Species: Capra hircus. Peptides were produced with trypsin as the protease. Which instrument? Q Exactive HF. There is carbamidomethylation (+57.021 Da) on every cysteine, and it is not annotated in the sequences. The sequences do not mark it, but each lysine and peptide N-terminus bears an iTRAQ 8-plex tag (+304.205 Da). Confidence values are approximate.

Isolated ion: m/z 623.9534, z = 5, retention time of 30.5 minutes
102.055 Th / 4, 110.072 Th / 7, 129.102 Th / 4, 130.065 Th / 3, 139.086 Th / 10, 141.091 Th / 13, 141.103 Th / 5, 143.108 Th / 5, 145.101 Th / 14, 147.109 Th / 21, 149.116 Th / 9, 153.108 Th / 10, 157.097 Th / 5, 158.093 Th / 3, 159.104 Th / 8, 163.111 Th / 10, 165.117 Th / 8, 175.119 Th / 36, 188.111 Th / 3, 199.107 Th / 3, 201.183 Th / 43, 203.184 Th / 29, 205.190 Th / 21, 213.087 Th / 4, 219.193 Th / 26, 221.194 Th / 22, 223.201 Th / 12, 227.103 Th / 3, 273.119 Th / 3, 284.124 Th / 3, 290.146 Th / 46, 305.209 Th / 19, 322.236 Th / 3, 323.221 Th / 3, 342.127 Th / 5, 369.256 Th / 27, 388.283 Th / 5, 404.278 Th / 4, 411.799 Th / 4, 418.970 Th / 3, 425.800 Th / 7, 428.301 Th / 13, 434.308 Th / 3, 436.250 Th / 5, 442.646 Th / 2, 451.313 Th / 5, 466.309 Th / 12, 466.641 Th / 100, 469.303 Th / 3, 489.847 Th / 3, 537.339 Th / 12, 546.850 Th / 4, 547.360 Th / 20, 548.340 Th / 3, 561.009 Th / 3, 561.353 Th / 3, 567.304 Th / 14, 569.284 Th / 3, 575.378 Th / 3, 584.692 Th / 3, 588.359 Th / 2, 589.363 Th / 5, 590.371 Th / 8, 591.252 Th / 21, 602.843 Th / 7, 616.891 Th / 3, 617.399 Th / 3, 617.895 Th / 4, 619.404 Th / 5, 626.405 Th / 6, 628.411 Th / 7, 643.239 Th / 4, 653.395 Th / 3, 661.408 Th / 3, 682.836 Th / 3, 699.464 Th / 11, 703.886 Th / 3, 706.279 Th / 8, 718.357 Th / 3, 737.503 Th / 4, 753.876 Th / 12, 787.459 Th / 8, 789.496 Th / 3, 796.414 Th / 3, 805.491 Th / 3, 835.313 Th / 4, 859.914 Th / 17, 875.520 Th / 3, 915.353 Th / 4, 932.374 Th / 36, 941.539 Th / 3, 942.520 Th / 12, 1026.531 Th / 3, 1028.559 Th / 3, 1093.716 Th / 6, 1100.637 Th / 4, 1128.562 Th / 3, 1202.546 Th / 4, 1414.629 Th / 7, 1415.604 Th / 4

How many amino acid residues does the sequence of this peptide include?
It contains 16 residues.

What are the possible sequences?
1. KIKDPDAAKPEDWDDR (confidence 99%)

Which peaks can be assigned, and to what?
466.641 b4+++, 290.146 y2, 175.119 y1, 932.374 y7, 369.256 b1++, 591.252 y4, 305.209 intact tag, 859.914 y12++, 428.301 b3+++, 537.339 b6+++, 753.876 y10++, 699.464 b4++, 787.459 int. PDAAK, 706.279 y5, 425.800 b2++, 342.127 int. PED, 835.313 y6, 102.055 E immonium, 737.503 b1, 213.087 int. DP, 915.353 y7-NH3, 158.093 y1-NH3, 805.491 b6++, 227.103 int. PE, 284.124 int. PDA, 584.692 b8+++, 273.119 y2-NH3, 575.378 int. AAK, 199.107 int. PE-CO, 682.836 y8++, 561.009 b7+++, 718.357 y9++